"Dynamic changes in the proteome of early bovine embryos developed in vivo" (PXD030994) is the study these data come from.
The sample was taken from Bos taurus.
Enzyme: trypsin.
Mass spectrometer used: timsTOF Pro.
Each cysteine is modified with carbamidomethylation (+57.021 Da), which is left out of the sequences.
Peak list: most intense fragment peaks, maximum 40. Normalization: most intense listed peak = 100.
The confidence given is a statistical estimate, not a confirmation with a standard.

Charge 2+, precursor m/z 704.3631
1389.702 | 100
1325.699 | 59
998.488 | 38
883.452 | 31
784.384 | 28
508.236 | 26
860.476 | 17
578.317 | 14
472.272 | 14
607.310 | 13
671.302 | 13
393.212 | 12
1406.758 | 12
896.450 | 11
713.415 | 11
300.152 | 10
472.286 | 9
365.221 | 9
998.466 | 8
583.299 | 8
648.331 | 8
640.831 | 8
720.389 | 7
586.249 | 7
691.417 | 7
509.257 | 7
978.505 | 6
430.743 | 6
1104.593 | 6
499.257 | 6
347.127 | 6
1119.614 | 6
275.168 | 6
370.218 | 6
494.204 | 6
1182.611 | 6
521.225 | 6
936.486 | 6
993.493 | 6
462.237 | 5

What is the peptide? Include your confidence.
- QPALDVLYDVM(ox)K 99%

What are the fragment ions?
998.49 is y8+ | 883.45 is y7+ | 784.38 is y6+ | 508.24 is y4+ | 607.31 is b6-NH3+ | 671.30 is y5+ | 393.21 is y3+ | 300.15 is ALD internal | 998.47 is b9-NH3+ | 583.30 is y10-NH3++ | 720.39 is b7-NH3+ | 1182.61 is y10+

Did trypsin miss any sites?
No missed sites.